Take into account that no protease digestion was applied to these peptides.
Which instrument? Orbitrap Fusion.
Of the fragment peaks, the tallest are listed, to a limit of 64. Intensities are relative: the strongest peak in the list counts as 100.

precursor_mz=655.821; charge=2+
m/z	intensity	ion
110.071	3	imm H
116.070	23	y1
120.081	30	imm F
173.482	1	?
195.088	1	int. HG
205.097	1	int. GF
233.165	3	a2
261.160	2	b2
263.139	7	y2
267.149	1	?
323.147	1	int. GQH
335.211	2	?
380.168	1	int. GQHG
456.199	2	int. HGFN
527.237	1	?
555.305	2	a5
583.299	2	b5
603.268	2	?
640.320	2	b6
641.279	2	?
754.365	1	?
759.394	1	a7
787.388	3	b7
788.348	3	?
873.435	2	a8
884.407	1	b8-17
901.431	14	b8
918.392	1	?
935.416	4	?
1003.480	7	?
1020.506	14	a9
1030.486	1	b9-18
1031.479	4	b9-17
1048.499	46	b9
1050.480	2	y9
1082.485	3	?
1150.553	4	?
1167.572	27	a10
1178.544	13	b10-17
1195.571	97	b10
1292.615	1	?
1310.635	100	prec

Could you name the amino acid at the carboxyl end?
Proline [P].

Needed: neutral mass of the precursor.
Subtract 1.00728 from the m/z and multiply the result by 2: 1309.627 Da.

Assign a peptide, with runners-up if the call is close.
FLGQHGFNFFP
Est. probability: 99%

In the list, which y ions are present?
y1, y2 and y9.